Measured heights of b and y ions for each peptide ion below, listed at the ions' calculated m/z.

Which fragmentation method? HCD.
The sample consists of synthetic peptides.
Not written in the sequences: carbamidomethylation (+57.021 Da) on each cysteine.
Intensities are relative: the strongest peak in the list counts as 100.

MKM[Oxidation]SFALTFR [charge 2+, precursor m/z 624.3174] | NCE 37
175.119|72.3 [y1];
260.143|30.2 [b2];
322.187|11.5 [y2];
407.178|8.5 [b3];
423.235|16.5 [y3];
536.319|17.7 [y4];
558.797|8.4 [y9 2+];
607.356|42.4 [y5];
754.425|30.2 [y6];
841.457|100.0 [y7];
988.492|33.4 [y8]

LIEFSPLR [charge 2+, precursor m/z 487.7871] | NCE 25
175.119|1.6 [y1];
227.175|31.4 [b2];
236.648|1.3 [y4 2+];
288.203|0.6 [y2];
310.182|0.3 [y5 2+];
356.218|6.9 [b3];
374.703|0.8 [y6 2+];
385.256|7.2 [y3];
431.245|2.9 [y7 2+];
472.288|12.0 [y4];
503.286|0.7 [b4];
590.318|0.3 [b5];
619.356|28.8 [y5];
748.399|100.0 [y6];
861.483|5.9 [y7]

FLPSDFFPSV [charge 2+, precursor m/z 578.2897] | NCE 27
118.086|14.6 [y1];
205.118|15.6 [y2];
261.160|40.5 [b2];
302.171|100.0 [y3];
449.239|19.4 [y4];
707.340|12.2 [b6];
854.408|11.7 [b7];
895.420|31.5 [y8]

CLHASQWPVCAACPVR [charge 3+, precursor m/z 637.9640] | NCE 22
175.119|3.1 [y1];
371.240|14.9 [y3];
417.191|35.3 [y7 2+];
442.198|11.4 [b7 2+];
482.218|4.3 [b4];
490.724|70.1 [b8 2+];
515.252|93.7 [y9 2+];
531.271|32.2 [y4];
540.258|32.1 [b9 2+];
602.308|25.0 [y5];
608.292|11.8 [y10 2+];
620.273|21.1 [b10 2+];
655.792|15.7 [b11 2+];
673.345|29.6 [y6];
691.311|5.9 [b12 2+];
697.309|24.9 [b6];
771.326|5.2 [b13 2+];
833.376|100.0 [y7];
883.388|67.8 [b7];
932.444|16.1 [y8];
1029.497|24.2 [y9];
1079.509|14.7 [b9]

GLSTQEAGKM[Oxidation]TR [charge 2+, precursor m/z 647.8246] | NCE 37
171.113|100.0 [b2];
175.119|43.9 [y1];
258.145|31.1 [b3];
276.167|18.3 [y2];
423.202|24.3 [y3];
468.732|19.0 [y8 2+];
487.251|25.6 [b5];
519.256|17.0 [y9 2+];
562.772|27.7 [y10 2+];
608.318|67.8 [y5];
679.356|83.3 [y6];
808.398|71.2 [y7];
872.447|84.9 [b9];
936.457|35.6 [y8];
1037.504|17.2 [y9]

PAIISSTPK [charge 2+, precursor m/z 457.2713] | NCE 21
147.113|15.1 [y1];
169.097|100.0 [b2];
244.166|21.2 [y2];
282.181|49.6 [b3];
395.265|9.5 [b4];
432.245|14.3 [y4];
482.297|4.9 [b5];
519.277|38.6 [y5];
632.361|60.2 [y6];
745.445|92.7 [y7];
816.483|40.7 [y8]

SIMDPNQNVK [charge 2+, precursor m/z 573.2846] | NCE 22
147.113|27.7 [y1];
201.123|100.0 [b2];
246.181|2.6 [y2];
332.164|20.5 [b3];
350.193|28.5 [y6 2+];
360.224|4.1 [y3];
407.706|35.5 [y7 2+];
447.191|31.9 [b4];
473.227|91.7 [y8 2+];
488.283|1.8 [y4];
529.769|4.2 [y9 2+];
602.326|2.2 [y5];
699.378|92.1 [y6];
814.405|69.3 [y7];
945.446|100.0 [y8];
999.456|5.1 [b9]

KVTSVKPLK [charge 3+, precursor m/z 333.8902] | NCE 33
147.113|96.2 [y1];
179.128|12.4 [y3 2+];
228.171|19.1 [b2];
260.197|46.3 [y2];
336.226|4.2 [y6 2+];
357.250|100.0 [y3];
386.750|7.9 [y7 2+];
416.250|5.2 [b4];
427.279|2.6 [b8 2+];
485.345|26.9 [y4];
515.319|7.6 [b5];
584.413|9.8 [y5];
671.445|16.4 [y6];
772.493|12.7 [y7]

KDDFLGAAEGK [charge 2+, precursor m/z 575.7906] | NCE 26
147.113|14.4 [y1];
204.134|82.3 [y2];
244.129|20.9 [b2];
333.177|16.0 [y3];
359.156|31.4 [b3];
374.187|0.8 [b7 2+];
404.214|20.8 [y4];
409.706|0.6 [b8 2+];
454.230|1.0 [y9 2+];
475.251|8.2 [y5];
506.225|9.7 [b4];
532.273|74.4 [y6];
619.309|24.8 [b5];
645.357|38.8 [y7];
676.330|5.3 [b6];
747.367|14.2 [b7];
792.425|38.9 [y8];
818.404|15.8 [b8];
907.452|47.8 [y9];
947.447|46.3 [b9];
1004.468|13.8 [b10];
1022.479|100.0 [y10]

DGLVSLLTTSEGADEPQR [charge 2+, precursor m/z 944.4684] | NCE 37
173.056|16.3 [b2];
175.119|43.2 [y1];
286.140|75.4 [b3];
400.230|82.6 [y3];
529.273|81.2 [y4];
772.358|48.1 [y7];
988.433|56.4 [y9];
1089.481|44.8 [y10];
1190.528|100.0 [y11];
1303.612|63.7 [y12];
1503.729|38.4 [y14]

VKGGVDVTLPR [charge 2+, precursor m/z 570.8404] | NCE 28
175.119|0.8 [y1];
228.171|17.2 [b2];
272.172|5.5 [y2];
285.192|1.4 [b3];
342.214|2.4 [b4];
385.256|1.7 [y3];
441.282|3.2 [b5];
486.303|5.5 [y4];
521.306|49.8 [y10 2+];
556.309|4.1 [b6];
585.372|10.2 [y5];
655.377|2.1 [b7];
700.399|14.2 [y6];
756.425|0.7 [b8];
799.467|3.1 [y7];
856.489|7.5 [y8];
869.509|2.5 [b9];
913.510|100.0 [y9];
1041.605|1.1 [y10]